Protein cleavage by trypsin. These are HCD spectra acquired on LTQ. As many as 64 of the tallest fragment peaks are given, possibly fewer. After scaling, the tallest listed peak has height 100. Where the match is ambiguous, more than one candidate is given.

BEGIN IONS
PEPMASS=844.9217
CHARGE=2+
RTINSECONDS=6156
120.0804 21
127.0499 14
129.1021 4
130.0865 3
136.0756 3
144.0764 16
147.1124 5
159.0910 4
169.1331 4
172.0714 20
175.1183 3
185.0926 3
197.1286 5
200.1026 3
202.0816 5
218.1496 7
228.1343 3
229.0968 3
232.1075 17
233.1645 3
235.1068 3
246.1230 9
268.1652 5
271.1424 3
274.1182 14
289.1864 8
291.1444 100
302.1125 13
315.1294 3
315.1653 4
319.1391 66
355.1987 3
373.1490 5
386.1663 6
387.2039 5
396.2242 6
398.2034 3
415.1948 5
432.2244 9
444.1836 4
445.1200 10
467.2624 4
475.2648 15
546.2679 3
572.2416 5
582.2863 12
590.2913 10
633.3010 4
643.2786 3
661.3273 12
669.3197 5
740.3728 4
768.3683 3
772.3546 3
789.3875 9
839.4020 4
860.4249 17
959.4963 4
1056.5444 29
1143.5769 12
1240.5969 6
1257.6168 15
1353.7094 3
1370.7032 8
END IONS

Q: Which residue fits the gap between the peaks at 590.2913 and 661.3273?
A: It works out to 71.0360, which fits alanine (A) (residue mass 71.0371).

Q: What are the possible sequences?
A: (+57.02)-NFINSPVAQADWAAK
Certainty: 85%
Could also be: another sequence or form 15%

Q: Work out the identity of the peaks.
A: 120.0804 is immonium F; 129.1021 is y1-H2O; 130.0865 is y1-NH3; 144.0764 is a1; 147.1124 is y1; 159.0910 is immonium W; 169.1331 is int. PV-CO; 172.0714 is b1; 185.0926 is int. SP; 197.1286 is int. PV; 200.1026 is int. AQ; 202.0816 is int. NS; 218.1496 is y2; 228.1343 is int. IN; 268.1652 is int. PVA; 289.1864 is y3; 291.1444 is a2; 302.1125 is b2-NH3; 315.1294 is int. QAD; 315.1653 is int. INS; 319.1391 is b2; 355.1987 is int. SPVA; 373.1490 is int. ADW; 386.1663 is int. AQAD; 396.2242 is int. PVAQ; 398.2034 is int. NSPV; 415.1948 is b3-NH3; 432.2244 is b3; 444.1836 is int. ADWA; 467.2624 is int. PVAQA; 475.2648 is y4; 546.2679 is b4; 582.2863 is int. PVAQAD; 590.2913 is y5; 633.3010 is b5; 661.3273 is y6; 772.3546 is y7-NH3; 789.3875 is y7; 860.4249 is y8; 959.4963 is y9; 1056.5444 is y10; 1143.5769 is y11; 1240.5969 is y12-NH3; 1257.6168 is y12; 1370.7032 is y13

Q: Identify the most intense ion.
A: The annotation at m/z 291.1444 is a2, which stands for the first 2 residues (NF), charge 1+, minus CO.

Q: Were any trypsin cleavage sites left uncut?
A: No missed cleavages.

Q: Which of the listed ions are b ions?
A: b1, b2, b3, b4 and b5.

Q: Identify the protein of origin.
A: Myosin-11 (MYH11, P35749), residues 19 to 33.